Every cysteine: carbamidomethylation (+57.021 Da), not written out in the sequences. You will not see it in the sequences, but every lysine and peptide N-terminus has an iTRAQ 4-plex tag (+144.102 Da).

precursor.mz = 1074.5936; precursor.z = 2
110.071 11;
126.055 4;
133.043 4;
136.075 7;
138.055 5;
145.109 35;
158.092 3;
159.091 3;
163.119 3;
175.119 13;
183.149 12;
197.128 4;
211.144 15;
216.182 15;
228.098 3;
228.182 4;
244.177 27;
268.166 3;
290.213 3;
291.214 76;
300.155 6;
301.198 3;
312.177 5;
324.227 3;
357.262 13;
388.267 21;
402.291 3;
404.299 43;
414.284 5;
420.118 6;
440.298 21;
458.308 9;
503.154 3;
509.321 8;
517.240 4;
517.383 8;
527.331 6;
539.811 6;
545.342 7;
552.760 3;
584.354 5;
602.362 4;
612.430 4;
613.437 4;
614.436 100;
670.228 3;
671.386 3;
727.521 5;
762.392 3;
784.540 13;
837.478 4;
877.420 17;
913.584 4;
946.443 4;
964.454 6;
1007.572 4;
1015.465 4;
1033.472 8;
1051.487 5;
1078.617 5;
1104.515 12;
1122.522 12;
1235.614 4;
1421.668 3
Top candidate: VLTSGCDSSALEGLPLIK
How sure: secure
Mods: only the fixed ones; Error: -1.2 ppm; Backbone bonds with an ion: 17 of 17; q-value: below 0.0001; Protein: Copper homeostasis protein cutC homolog (Cutc, Q9D8X1)
What each peak is: 133.043 -> imm. C(cam), 145.109 -> whole tag, 183.149 -> internal-LP-CO, 211.144 -> internal-LP, 216.182 -> a(1), 244.177 -> b(1), 268.166 -> internal-GLP, 291.214 -> y(1), 300.155 -> internal-LEG, 324.227 -> internal-LPL, 357.262 -> b(2), 404.299 -> y(2), 420.118 -> internal-SGCD, 440.298 -> b(3)-H2O, 458.308 -> b(3), 517.383 -> y(3), 527.331 -> b(4)-H2O, 545.342 -> b(4), 584.354 -> b(5)-H2O, 602.362 -> b(5), 614.436 -> y(4), 727.521 -> y(5), 762.392 -> b(6), 784.540 -> y(6), 877.420 -> b(7), 913.584 -> y(7), 946.443 -> b(8)-H2O, 964.454 -> b(8), 1033.472 -> b(9)-H2O, 1051.487 -> b(9), 1104.515 -> b(10)-H2O, 1122.522 -> b(10), 1235.614 -> b(11), 1421.668 -> b(13)

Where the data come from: The sample was sourced from Mus musculus. Experimental condition: material: sperm; itraq mix: Cmtm4 knockout and wild type. Enzymatic digestion was performed using trypsin. The instrument in this experiment was Q Exactive.